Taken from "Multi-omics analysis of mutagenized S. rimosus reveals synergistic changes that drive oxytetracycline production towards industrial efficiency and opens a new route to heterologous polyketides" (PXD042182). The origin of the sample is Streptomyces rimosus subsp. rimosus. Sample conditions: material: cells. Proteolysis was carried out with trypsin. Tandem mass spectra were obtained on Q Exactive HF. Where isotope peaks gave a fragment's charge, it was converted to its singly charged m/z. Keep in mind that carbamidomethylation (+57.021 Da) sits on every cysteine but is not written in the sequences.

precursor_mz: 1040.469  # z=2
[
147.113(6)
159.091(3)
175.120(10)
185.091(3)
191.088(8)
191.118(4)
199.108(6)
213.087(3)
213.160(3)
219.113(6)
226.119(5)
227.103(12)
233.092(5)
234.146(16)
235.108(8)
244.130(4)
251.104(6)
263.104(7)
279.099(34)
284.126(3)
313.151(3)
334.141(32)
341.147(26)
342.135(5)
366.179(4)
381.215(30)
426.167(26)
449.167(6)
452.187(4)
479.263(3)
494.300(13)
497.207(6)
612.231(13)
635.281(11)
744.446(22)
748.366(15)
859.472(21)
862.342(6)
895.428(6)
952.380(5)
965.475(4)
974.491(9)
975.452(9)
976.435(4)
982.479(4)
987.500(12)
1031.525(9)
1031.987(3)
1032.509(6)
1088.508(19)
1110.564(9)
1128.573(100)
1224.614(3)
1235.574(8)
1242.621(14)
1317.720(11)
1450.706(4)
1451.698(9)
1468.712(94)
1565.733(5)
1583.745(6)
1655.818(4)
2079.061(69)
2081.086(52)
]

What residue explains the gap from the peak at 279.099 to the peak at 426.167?
The gap equals 147.068 and corresponds to phenylalanine (F), which has a residue mass of 147.068.

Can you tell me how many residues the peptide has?
Number of residues: 18.

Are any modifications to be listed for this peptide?
Yes. To report: deamidation on N11.

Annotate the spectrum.
1128.573: y10
1468.712: y13
279.099: b2
334.141: internal-DFA
381.215: y3
426.167: b3
341.147: internal-PEN
744.446: y6
859.472: y7
234.146: y2
1242.621: y11
494.300: y4
612.231: b5
227.103: internal-PE
635.281: internal-PGN(+0.98)DHL
974.491: y8
1110.564: y10-H2O
1451.698: y13-NH3
1031.525: y9
235.108: internal-FS
263.104: internal-DF
449.167: internal-DFAD
219.113: internal-FA
147.113: y1
251.104: a2
199.108: internal-PE-CO
1583.745: y14
497.207: b4
1565.733: y14-H2O
952.380: b8
191.118: internal-FA-CO
366.179: internal-DHL
1450.706: y13-H2O
213.087: internal-DP
1224.614: y11-H2O
479.263: internal-DHLI
284.126: internal-ADP
185.091: internal-DP-CO

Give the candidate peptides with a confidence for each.
1. YDFADPENPGN(+0.98)DHLIFSK (99%)

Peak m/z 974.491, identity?
m/z 974.491 = y8; the last 8 residues (NDHLIFSK), charge 1+.

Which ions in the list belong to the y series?
y1, y2, y3, y4, y6, y7, y8, y9, y10, y11, y13 and y14.

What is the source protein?
Transketolase 2 (tktB, A0ABY3YVY9), residues 60 to 77.